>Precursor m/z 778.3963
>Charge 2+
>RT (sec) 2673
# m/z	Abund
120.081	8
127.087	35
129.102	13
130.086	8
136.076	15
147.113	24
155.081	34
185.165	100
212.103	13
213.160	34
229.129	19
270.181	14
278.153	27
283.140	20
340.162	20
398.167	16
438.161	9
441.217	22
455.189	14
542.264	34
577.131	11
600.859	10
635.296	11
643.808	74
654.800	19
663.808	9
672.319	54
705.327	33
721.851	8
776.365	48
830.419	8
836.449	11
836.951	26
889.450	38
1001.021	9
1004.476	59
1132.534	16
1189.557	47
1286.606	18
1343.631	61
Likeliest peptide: IVGPGQDLAYTYMK - 0.99
Calculated mass: 1554.7752 Da; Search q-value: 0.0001; Species: Synechocystis sp.; Precursor neutral mass: 1554.778 Da; Residues the ladder does not order: none
Assigned peaks: 147.113 (y(1)), 278.153 (y(2)), 441.217 (y(3)), 542.264 (y(4)), 705.327 (y(5)), 776.365 (y(6)), 889.450 (y(7)), 1004.476 (y(8)), 1132.534 (y(9)), 1189.557 (y(10)), 1286.606 (y(11)), 643.808 (y(11)++), 1343.631 (y(12)), 672.319 (y(12)++), 721.851 (y(13)++), 213.160 (b(2)), 270.181 (b(3)), 129.102 (y(1)-H2O), 130.086 (y(1)-NH3), 635.296 (y(11)-NH3++), 663.808 (y(12)-NH3++), 185.165 (a(2)), 127.087 (int(GP-CO)), 155.081 (int(GP)), 212.103 (int(GPG)), 283.140 (int(PGQ)), 340.162 (int(GPGQ)), 398.167 (int(PGQD)), 136.076 (imm. Y)

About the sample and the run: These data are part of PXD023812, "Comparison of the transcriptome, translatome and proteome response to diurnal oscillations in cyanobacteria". Source organism: Synechocystis sp. PCC 6803 substr. GT-I. Conditions of this sample: strain: PCC 6803 substrain GT-I; material: cells; medium: BG-11; setting: turbidostat photobioreactor, artificial day-night light regime, 7% CO2. Proteins were proteolysed with trypsin. Acquisition: HCD on Q Exactive HF.